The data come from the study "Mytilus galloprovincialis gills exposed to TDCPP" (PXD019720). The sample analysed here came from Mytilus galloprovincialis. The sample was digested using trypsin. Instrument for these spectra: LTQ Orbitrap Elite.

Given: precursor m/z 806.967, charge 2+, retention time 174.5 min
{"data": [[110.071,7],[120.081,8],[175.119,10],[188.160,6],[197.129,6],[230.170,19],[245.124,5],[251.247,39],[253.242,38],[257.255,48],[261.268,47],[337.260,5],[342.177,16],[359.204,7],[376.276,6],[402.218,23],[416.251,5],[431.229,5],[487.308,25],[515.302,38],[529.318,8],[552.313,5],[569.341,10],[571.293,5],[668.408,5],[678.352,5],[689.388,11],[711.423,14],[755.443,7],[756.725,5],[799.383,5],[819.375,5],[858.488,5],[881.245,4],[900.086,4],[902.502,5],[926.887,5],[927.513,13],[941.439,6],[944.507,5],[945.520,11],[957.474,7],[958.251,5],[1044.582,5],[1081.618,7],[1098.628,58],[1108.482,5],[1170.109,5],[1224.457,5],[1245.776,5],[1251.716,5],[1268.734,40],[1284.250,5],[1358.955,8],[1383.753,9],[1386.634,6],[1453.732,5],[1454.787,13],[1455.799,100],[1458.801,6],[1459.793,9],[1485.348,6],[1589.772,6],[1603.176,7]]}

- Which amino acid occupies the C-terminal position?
  R, arginine.

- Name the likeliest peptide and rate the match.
  (+229.16)-DGLPVFSVPLPSR
P(correct): 0.99
Next best: nothing close

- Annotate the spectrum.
  175.119: y(1), 359.204: y(3), 569.341: y(5), 668.408: y(6), 755.443: y(7), 902.502: y(8), 1098.628: y(10), 1268.734: y(12), 402.218: b(2), 515.302: b(3), 711.423: b(5), 858.488: b(6), 945.520: b(7), 1044.582: b(8), 245.124: y(2)-17, 342.177: y(3)-17, 552.313: y(5)-17, 1251.716: y(12)-17, 927.513: b(7)-18, 487.308: a(3), 431.229: int PVFS, 120.081: immonium F, 230.170: intact tag

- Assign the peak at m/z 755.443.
  The peak at m/z 755.443 is the ion y(7), which here means the last 7 residues (SVPLPSR), charge 1+.